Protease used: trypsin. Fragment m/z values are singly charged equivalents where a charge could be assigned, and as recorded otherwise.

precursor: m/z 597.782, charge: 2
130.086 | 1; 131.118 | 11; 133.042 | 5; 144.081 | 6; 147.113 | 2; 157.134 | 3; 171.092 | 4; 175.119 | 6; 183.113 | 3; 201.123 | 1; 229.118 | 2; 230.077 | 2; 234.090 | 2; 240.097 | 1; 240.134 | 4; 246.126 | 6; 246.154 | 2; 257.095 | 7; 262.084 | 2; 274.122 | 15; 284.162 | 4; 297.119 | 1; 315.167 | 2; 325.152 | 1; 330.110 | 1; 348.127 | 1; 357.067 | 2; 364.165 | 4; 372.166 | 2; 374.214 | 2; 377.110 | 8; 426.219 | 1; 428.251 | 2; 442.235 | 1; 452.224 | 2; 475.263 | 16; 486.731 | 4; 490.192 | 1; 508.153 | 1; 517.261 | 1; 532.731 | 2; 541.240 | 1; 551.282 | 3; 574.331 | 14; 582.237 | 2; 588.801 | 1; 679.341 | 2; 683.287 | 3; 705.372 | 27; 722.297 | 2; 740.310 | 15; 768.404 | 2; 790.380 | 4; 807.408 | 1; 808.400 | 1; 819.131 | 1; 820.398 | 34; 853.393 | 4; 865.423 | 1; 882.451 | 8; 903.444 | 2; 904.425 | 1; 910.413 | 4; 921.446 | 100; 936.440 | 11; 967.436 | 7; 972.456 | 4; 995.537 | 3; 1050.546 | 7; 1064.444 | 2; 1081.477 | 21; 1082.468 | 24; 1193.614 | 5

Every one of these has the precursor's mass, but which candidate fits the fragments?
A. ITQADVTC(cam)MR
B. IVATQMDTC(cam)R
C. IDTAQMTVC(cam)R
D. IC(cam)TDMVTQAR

D fits best. Count the b and y ions that match: 3 for A, 3 for B, 4 for C and 12 for D.

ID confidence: 0.99
Fragment ions: 921.446 (y(8)), 820.398 (y(7)), 705.372 (y(6)), 1081.477 (y(9)), 475.263 (y(4)), 274.122 (b(2)), 574.331 (y(5)), 377.110 (int. C(cam)TD), 246.126 (a(2)), 175.119 (y(1)), 133.042 (Imm-C(cam)), 183.113 (int. VT-H2O), 903.444 (y(8)-H2O), 262.084 (int. C(cam)T), 532.731 (y(9)-NH3++), 234.090 (int. C(cam)T-CO), 452.224 (y(8)-H2O++), 1064.444 (y(9)-NH3), 246.154 (y(2)), 374.214 (y(3)), 541.240 (y(9)++), 201.123 (int. VT), 904.425 (y(8)-NH3), 490.192 (b(4)), 508.153 (int. C(cam)TDM)